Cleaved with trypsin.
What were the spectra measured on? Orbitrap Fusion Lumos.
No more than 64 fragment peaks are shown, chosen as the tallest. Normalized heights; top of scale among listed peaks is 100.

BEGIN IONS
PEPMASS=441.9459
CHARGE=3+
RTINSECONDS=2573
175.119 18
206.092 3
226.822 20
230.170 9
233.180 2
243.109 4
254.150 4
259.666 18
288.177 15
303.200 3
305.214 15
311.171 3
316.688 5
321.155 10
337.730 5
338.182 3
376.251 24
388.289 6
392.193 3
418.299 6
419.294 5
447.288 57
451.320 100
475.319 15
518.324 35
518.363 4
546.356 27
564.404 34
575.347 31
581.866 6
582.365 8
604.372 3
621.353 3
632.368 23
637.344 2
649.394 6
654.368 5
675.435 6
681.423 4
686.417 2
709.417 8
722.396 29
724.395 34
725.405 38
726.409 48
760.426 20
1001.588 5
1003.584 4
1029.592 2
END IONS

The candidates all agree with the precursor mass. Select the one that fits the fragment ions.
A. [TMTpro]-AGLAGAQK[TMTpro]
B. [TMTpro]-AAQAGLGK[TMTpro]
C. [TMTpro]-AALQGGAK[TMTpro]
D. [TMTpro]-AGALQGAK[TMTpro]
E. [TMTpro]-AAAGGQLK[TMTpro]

E: [TMTpro]-AAAGGQLK[TMTpro].

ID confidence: very strong, 99%
Peak identities:
  243.109 internal-GGQ
  305.214 tag ion
  376.251 b(1)
  419.294 a(2)
  447.288 b(2)
  451.320 y(1)
  518.324 b(3)
  564.404 y(2)
  575.347 b(4)
  604.372 a(5)
  632.368 b(5)
  675.435 y(3)-NH3
  760.426 b(6)